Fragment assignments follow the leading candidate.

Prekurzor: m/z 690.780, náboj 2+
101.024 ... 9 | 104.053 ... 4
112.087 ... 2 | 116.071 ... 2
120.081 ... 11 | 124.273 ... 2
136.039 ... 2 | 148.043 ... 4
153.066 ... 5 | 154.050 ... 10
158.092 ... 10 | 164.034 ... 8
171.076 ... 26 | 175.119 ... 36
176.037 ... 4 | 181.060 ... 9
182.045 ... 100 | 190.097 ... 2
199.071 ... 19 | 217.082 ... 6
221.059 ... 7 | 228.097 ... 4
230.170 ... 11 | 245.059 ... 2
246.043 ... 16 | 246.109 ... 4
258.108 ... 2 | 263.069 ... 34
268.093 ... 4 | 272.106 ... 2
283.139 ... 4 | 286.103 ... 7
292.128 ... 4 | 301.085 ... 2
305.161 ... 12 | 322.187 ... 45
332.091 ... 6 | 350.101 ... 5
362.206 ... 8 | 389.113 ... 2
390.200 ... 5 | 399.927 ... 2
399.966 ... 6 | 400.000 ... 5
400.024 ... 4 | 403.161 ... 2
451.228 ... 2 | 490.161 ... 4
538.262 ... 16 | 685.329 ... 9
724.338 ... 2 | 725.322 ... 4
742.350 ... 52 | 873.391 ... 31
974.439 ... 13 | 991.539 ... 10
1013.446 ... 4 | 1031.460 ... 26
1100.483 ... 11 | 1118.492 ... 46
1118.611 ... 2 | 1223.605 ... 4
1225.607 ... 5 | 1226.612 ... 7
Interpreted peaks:
  104.053 imm. M
  112.087 imm. R-NH3
  120.081 imm. F
  158.092 y1-NH3+
  175.119 y1+
  199.071 b2-CH4SO+
  217.082 SE internal
  228.097 SGT-H2O internal
  245.059 b2-H2O+
  246.109 SGT internal
  263.069 b2+
  286.103 b3-CH4SO+
  292.128 GFS internal
  305.161 y2-NH3+
  322.187 y2+
  332.091 b3-H2O+
  350.101 b3+
  389.113 b4-H2O+
  451.228 y3+
  490.161 b5-H2O+
  538.262 y4+
  685.329 y5+
  724.338 y6-H2O+
  725.322 y6-NH3+
  742.350 y6+
  873.391 y7+
  974.439 y8+
  1013.446 y9-H2O+
  1031.460 y9+
  1100.483 y10-H2O+
  1118.492 y10+
Candidate: DM[+15.9949]SGTMGFSEFR
Reliability: confident
Modifications: oxidation on M2
Chemical formula: C57H85N15O21S2
Calculated mass: 1379.5486 Da
Matched intensity: 60%
Bonds covered: 10 of 11
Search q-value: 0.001
From protein: Sorcin (Sri, A0ABK0LNI2)

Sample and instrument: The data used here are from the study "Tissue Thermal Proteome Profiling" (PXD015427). The sample under study is from Rattus norvegicus. Cleavage enzyme: trypsin. MS2 spectra: HCD, acquired on Q Exactive.